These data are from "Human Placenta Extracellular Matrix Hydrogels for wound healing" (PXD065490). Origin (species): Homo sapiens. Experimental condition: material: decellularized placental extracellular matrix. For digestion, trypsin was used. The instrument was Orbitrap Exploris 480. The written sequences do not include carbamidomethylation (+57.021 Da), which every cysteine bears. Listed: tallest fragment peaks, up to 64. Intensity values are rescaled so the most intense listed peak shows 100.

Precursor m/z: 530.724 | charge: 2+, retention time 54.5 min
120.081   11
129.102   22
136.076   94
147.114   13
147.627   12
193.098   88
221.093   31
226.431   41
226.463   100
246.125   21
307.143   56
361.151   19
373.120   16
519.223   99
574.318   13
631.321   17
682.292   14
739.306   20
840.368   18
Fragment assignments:
  147.114 y1 +K
  307.143 y2 +C
  519.223 y4 +PD
  682.292 y5 +Y
  739.306 y6 +G
  840.368 y7 +T
  221.093 b2 +GY
  129.102 y1-H2O
  361.151 b4-H2O
  193.098 a2
  373.120 PDC internal
  136.076 imm(Y)
Best match: GYTGYPDCK
Certainty: 0.99
Other possibilities: none
Mods: only the fixed ones | Formula: C46H65N11O16S | Calculated mass: 1059.4331 Da | Protein's organism: Homo sapiens